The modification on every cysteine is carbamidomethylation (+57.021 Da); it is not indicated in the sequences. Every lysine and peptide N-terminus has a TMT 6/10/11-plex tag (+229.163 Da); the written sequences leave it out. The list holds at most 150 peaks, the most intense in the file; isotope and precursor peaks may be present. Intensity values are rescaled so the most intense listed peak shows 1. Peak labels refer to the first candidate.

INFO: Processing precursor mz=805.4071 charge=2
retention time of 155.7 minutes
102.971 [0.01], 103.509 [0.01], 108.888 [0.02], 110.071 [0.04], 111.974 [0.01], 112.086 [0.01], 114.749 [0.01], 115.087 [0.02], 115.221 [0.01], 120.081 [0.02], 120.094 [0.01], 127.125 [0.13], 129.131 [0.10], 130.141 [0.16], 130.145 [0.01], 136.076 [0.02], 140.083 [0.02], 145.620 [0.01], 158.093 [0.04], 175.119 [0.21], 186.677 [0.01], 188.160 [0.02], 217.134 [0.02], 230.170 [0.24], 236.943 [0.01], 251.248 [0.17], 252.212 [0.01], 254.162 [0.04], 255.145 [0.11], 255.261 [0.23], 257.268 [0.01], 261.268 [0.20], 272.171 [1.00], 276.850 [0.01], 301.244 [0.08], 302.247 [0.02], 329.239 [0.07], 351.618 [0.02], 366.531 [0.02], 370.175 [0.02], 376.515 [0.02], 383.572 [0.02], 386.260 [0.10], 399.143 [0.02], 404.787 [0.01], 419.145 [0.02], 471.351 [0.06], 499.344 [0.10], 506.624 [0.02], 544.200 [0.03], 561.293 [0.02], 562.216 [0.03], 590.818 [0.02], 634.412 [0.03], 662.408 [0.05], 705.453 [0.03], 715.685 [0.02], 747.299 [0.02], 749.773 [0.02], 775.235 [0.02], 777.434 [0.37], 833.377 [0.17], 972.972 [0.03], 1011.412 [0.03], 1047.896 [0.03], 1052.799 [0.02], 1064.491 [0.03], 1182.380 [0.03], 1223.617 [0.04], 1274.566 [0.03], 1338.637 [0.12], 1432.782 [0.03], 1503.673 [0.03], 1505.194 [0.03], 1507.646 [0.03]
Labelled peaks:
ion	m/z
immonium R-NH3	112.086
immonium F	120.081
reporter ion	127.125
reporter ion	129.131
reporter ion	130.141
reporter ion	130.145
immonium Y	136.076
y(1)-NH3+	158.093
y(1)+	175.119
cleaved tag	230.170
y(2)-H2O+	254.162
y(2)-NH3+	255.145
y(2)+	272.171
a(1)+	301.244
a(1)+ M+1	302.247
b(1)+	329.239
y(3)-NH3+	370.175
b(2)+	386.260
a(3)+	471.351
b(3)+	499.344
PFSDD internal	562.216
a(4)+	634.412
b(4)+	662.408
b(5)+	777.434
y(7)+	833.377
b(9)+	1223.617
b(10)+	1338.637
Ranked matches:
  VGIYDPFSDDPR [0.99]
Mods: only the fixed ones
Share of listed intensity explained: 69%
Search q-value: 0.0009
Protein's organism: Mytilus galloprovincialis
Precursor neutral mass: 1608.800 Da

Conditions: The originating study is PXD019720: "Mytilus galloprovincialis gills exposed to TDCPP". The material is from Mytilus galloprovincialis. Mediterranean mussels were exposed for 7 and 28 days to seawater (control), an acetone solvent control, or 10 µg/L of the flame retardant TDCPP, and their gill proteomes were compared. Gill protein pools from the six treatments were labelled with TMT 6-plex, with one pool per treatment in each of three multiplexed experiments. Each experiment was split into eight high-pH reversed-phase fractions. The sample: run type: fraction series; material: gills; mixed conditions: control, solvent control (acetone) and TDCPP 10 µg/L at 7 and 28 days; extract: high pH reversed-phase peptide fraction; fraction: fraction 4. Digestion enzyme: trypsin. Measured on LTQ Orbitrap Elite.